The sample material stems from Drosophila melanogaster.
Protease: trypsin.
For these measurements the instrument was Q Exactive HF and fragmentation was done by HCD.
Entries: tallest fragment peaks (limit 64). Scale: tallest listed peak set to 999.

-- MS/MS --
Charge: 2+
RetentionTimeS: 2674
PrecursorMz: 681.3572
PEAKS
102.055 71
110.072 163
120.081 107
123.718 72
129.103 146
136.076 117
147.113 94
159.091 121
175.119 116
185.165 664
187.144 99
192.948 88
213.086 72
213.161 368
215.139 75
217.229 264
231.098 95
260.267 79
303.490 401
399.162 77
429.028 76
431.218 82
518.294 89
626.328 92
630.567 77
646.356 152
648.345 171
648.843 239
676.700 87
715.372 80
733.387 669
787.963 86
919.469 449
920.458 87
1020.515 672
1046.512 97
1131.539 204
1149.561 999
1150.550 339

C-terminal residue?
Arginine (R).

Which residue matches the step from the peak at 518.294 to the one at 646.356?
They sit 128.062 apart, and that matches glutamine (Q) (residue mass 128.059).

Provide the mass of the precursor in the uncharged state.
Computed: 1360.700 Da. Method: (m/z − 1.00728) × 2.

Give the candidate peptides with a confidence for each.
LVETWSQTIER
Probability correct: 0.99
Other possibilities: -

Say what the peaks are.
- imm(E), 102.06
- imm(W), 159.09
- y1+, 175.12
- a2+, 185.17
- int TI-CO, 187.14
- int ET-H2O, 213.09
- b2+, 213.16
- int TI, 215.14
- int ET, 231.10
- y4+, 518.29
- y5+, 646.36
- y6-H2O+, 715.37
- y6+, 733.39
- y7+, 919.47
- y8+, 1020.52
- y9-H2O+, 1131.54
- y9+, 1149.56

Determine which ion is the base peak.
m/z 1149.561, ion y9+, the last 9 residues (ETWSQTIER), charge 1+.

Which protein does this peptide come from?
MTOR-associated protein MEAK7 (Dmel\CG5149, Q9VM22), residues 42 to 52.

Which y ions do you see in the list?
y1, y4, y5, y6, y7, y8 and y9.